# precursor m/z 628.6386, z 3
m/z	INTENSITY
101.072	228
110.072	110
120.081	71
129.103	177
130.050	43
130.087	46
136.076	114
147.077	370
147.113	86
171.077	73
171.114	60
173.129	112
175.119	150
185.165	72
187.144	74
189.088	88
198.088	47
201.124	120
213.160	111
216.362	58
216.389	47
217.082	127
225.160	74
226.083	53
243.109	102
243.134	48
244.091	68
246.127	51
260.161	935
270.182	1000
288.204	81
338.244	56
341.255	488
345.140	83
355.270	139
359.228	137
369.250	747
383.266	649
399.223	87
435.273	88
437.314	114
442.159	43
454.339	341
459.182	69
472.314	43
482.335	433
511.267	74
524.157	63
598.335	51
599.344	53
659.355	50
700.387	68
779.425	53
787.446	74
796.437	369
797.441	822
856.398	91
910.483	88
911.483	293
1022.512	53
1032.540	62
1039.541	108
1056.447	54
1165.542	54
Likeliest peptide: C(pyrocam)EHNLSKPEFNPTSIK
Chance of being right: 0.30
Explained peaks:
110.072  H immonium
120.081  F immonium
129.103  y1-H2O
130.087  y1-NH3
147.113  y1
524.157  b4
1032.540  y9

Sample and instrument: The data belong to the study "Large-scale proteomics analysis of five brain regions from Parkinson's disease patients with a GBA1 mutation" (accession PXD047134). Taxonomy: Homo sapiens. Tissue lysed in 5% SDS, S-Trap digestion with trypsin, nanoUPLC C18 (T3 HSS) 150 min gradient, Q Exactive HFX, data-dependent acquisition Top20. Sample conditions: material: brain tissue; clinical group: idiopathic Parkinson's disease. Protein digestion was performed with trypsin. Peptides were fragmented with HCD.